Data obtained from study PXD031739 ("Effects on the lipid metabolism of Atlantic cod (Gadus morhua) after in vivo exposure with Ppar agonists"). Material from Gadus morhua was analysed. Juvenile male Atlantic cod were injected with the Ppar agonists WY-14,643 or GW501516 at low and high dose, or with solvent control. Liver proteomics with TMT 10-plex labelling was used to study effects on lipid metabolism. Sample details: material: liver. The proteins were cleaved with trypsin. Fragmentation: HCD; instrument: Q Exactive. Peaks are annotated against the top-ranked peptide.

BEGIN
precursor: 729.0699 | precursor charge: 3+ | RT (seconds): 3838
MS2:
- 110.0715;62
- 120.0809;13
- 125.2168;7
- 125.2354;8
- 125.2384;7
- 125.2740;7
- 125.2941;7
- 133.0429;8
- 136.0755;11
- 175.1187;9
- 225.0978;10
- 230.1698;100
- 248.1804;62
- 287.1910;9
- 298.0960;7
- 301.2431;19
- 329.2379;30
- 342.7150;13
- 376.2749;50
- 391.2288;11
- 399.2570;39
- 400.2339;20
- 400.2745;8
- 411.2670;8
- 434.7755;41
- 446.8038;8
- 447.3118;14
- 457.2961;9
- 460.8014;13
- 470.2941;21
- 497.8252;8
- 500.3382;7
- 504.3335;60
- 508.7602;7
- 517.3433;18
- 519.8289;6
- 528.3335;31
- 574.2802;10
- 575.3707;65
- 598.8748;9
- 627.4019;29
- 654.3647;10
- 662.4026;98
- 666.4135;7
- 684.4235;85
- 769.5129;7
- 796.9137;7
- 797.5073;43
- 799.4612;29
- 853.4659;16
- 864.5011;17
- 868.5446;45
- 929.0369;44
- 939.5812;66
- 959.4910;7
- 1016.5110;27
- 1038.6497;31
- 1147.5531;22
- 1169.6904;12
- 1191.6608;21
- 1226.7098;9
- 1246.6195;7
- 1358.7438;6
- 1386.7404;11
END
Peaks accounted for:
imm H: 110.0715
imm C(cam): 133.0429
internal HS: 225.0978
tag ion: 230.1698
b1: 287.1910
internal C[+57.0215]H: 298.0960
y1: 376.2749
y6-H2O²⁺: 391.2288
y6²⁺: 400.2339
b2: 400.2745
y2: 447.3118
b3: 457.2961
a4: 500.3382
y3: 504.3335
y8²⁺: 508.7602
b4: 528.3335
y9²⁺: 574.2802
y4: 575.3707
b5: 627.4019
y5: 662.4026
b6-H2O: 666.4135
b6: 684.4235
a7: 769.5129
b15-H2O²⁺: 796.9137
b7: 797.5073
y6: 799.4612
b8: 868.5446
b9: 939.5812
y7: 959.4910
y8: 1016.5110
b10: 1038.6497
y9: 1147.5531
b11: 1169.6904
b12: 1226.7098
y10: 1246.6195
a13: 1358.7438
b13: 1386.7404
Likeliest peptide: [+229.1629]-GLGAVGLAAVMGC[+57.0215]HSAGAK[+229.1629]
How sure: very strong
Modified residues: a TMT 6/10/11-plex tag on the N-terminus, carbamidomethylation on C13 and a TMT 6/10/11-plex tag on K19
Elemental formula: C88[13C]8H163N25[15N]2O26S2
Theoretical neutral mass: 2184.1913 Da
Mass error: -1.6 ppm
Intensity explained: 69%
Cleavages seen: 18 of 18
From protein: Alcohol dehydrogenase 8b (LOC115543782, A0A8C5CKV0)
Residues: 246-264
Taxon: Gadus morhua